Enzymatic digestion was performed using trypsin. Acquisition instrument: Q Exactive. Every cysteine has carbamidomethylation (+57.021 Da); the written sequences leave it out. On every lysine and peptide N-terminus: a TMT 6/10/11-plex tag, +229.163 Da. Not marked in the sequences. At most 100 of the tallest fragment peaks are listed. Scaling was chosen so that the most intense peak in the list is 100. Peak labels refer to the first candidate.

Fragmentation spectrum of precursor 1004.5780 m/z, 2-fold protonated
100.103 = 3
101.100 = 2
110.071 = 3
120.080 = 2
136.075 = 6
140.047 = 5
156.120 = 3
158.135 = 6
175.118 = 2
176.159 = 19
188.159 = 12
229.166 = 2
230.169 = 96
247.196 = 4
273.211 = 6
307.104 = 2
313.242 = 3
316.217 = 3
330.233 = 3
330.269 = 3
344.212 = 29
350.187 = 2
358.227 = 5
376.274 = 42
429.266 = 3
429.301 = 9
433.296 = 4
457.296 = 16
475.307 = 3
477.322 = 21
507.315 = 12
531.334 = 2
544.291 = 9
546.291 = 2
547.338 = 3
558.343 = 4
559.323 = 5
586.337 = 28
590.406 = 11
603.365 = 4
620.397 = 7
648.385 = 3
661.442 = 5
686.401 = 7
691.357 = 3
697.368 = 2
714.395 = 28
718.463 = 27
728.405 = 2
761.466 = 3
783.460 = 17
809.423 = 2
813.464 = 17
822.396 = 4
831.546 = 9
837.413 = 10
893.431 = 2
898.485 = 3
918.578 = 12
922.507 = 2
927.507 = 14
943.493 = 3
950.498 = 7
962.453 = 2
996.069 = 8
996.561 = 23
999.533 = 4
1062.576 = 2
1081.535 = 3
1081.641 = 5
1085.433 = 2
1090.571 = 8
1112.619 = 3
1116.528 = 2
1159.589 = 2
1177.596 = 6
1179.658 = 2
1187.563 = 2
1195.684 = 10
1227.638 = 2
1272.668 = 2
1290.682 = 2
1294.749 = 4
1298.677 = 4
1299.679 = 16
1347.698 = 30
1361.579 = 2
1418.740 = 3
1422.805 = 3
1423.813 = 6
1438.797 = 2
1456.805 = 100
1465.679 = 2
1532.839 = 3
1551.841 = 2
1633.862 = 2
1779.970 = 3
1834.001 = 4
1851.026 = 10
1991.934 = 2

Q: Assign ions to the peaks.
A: 376.274 = y1; 477.322 = y2; 590.406 = y3; 661.442 = y4; 718.463 = y5; 831.546 = y6; 918.578 = y7; 1081.641 = y8; 1195.684 = y9; 1294.749 = y10; 1422.805 = y11; 1551.841 = y12; 344.212 = b1; 457.296 = b2; 586.337 = b3; 714.395 = b4; 813.464 = b5; 927.507 = b6; 1090.571 = b7; 1177.596 = b8; 1290.682 = b9; 1347.698 = b10; 1418.740 = b11; 697.368 = b4-NH3; 1159.589 = b8-H2O; 1272.668 = b9-H2O; 316.217 = a1; 429.301 = a2; 558.343 = a3; 686.401 = a4; 1062.576 = a7; 996.069 = parent-NH3++; 136.075 = Y immonium; 230.169 = whole tag

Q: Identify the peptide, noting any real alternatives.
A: NLQ[+0.9840]QVNYSIGALTK - 99%

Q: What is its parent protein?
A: Uncharacterized protein (NEMVEDRAFT_v1g93924, A7RUG0), residues 413 to 426; the same sequence is also encoded elsewhere (other genes: 1).

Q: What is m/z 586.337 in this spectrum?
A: The ion b3 accounts for m/z 586.337: the first 3 residues (NLQ), charge 1+.